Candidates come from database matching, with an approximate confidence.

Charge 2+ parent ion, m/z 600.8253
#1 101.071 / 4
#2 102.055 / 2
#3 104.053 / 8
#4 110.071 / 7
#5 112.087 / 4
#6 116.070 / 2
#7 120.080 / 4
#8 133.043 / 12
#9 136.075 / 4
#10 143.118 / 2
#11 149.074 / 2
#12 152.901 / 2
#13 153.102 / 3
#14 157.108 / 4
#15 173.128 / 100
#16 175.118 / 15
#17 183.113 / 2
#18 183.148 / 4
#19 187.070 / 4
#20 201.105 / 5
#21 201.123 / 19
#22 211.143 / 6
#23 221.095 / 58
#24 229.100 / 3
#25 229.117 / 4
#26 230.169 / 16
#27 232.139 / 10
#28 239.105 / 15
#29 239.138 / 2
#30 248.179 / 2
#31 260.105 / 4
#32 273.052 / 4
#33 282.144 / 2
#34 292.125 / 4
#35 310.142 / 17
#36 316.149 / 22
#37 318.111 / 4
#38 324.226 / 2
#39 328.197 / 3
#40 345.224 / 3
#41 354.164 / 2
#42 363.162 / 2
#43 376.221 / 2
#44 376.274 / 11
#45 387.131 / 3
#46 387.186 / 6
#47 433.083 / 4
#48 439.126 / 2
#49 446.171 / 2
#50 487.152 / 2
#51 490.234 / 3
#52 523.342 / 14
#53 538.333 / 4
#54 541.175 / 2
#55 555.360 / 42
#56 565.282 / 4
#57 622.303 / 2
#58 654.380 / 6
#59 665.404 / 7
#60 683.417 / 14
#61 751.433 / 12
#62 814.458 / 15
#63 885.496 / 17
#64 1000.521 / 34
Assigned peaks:
mz,ion
101.071,immonium Q
104.053,immonium M
112.087,immonium R-NH3
157.108,y(1)-H2O
173.128,a(2)
175.118,y(1)
183.113,b(2)-H2O
183.148,PL-CO internal
187.070,DA internal
201.123,b(2)
211.143,PL internal
229.117,ID internal
232.139,y(2)
260.105,MQ internal
316.149,b(3)
318.111,DAM internal
324.226,PLL internal
328.197,y(3)-NH3
345.224,y(3)
387.186,b(4)
446.171,DAMQ internal
538.333,y(5)-NH3
555.360,y(5)
683.417,y(6)
814.458,y(7)
885.496,y(8)
1000.521,y(9)
Best match: SIDAMQPLLGR, firm, 99%
Modified residues: none
Chemical formula: C51H89N15O16S
Intensity explained: 59%
Protein's organism: Nematostella vectensis
Precursor neutral mass: 1199.636 Da

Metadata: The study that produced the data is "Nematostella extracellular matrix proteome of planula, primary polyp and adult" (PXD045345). The sample was prepared from Nematostella vectensis. Sample conditions: material: decellularized mesoglea (extracellular matrix). The peptides result from digestion with trypsin. MS used: Q Exactive.